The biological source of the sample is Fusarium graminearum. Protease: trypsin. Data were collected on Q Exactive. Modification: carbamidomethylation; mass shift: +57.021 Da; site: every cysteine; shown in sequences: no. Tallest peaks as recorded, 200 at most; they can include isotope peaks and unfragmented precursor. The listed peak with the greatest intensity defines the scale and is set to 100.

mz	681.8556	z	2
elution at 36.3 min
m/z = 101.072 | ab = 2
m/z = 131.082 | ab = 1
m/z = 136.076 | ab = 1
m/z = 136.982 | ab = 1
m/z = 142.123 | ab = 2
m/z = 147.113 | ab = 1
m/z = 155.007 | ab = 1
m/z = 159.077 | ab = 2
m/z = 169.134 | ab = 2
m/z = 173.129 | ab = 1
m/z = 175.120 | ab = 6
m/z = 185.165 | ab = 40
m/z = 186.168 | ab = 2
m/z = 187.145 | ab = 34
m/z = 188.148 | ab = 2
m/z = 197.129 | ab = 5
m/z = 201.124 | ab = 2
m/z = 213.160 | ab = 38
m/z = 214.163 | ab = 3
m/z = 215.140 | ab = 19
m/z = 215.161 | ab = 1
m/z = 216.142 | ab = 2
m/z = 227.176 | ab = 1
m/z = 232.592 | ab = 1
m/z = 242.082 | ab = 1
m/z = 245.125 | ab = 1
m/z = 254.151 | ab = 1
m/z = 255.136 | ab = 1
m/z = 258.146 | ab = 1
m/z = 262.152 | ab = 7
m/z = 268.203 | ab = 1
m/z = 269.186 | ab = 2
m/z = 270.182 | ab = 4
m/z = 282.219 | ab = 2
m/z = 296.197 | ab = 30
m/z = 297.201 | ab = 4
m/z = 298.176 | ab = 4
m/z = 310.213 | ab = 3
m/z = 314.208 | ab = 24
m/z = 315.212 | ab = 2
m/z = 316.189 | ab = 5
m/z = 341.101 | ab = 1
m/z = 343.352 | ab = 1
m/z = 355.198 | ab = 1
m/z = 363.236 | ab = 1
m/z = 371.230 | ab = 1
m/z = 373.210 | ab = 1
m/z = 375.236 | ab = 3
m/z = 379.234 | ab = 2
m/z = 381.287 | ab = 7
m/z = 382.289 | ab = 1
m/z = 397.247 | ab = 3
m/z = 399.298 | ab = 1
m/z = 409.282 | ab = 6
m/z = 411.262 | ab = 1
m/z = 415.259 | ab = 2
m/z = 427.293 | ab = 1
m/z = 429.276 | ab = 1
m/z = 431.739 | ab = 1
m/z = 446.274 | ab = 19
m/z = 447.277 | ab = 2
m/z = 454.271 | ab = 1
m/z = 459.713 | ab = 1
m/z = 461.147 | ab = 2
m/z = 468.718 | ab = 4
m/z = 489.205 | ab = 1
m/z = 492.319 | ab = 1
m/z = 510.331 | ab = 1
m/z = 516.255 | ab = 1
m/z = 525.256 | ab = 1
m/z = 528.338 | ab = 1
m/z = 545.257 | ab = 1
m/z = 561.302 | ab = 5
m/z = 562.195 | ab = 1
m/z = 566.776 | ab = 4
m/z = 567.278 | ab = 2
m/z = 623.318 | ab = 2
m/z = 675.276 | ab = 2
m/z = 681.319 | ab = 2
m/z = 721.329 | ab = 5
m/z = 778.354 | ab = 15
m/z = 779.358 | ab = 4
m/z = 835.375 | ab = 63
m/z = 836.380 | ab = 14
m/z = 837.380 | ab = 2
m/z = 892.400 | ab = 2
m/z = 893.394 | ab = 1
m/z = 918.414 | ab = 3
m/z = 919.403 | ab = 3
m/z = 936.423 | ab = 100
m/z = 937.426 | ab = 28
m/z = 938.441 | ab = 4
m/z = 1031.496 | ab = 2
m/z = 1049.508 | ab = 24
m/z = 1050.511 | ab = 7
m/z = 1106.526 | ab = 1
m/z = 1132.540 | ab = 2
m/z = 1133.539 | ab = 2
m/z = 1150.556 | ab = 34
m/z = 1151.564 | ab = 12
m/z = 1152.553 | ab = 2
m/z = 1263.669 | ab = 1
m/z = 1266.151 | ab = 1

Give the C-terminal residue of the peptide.
Arginine [R].

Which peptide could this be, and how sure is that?
1. VLTITGGCDAISR (confidence 0.99)

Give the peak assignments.
y1 +R 175.120, y2 +S 262.152, y3 +I 375.236, y4 +A 446.274, y5 +D 561.302, y6 +C 721.329, y7 +G 778.354, y8 +G 835.375, y9 +T 936.423, y9(2+) 468.718, y10 +I 1049.508, y10(2+) 525.256, y11 +T 1150.556, b2 +VL 213.160, b3 +T 314.208, b4 +I 427.293, b5 +T 528.338, y2-NH3 245.125, y9-H2O 918.414, y9-NH3 919.403, y9-H2O(2+) 459.713, y10-H2O 1031.496, y10-H2O(2+) 516.255, y11-H2O 1132.540, y11-H2O(2+) 566.776, y12-H2O(2+) 623.318, b3-H2O 296.197, b4-H2O 409.282, b5-H2O 510.331, a2 185.165, a4 399.298, int. TG-CO 131.082, int. TG 159.077, int. IS-CO 173.129, int. LT-CO 187.145, int. LT-H2O 197.129, int. IS 201.124, int. LT 215.140, int. TIT-H2O 298.176, int. TIT 316.189, int. TITG 373.210, a2+i 186.168, int. LT-CO+i 188.148, b2+i 214.163, int. LT+i 216.142, b3-H2O+i 297.201, b3+i 315.212, y4+i 447.277, y11-H2O(2+)+i 567.278, y7+i 779.358, y8+i 836.380, y8+2i 837.380, y9+i 937.426, y10+i 1050.511, y11-H2O+i 1133.539, y11+i 1151.564

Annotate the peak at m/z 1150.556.
m/z 1150.556 is labelled y11, which refers to the last 11 residues (TITGGCDAISR), charge 1+.

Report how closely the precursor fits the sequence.
Using the theoretical m/z of 681.8559, one obtains an error of -0.5 ppm.

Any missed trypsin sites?
There are none.

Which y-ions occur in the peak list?
y1, y2, y3, y4, y5, y6, y7, y8, y9, y10 and y11.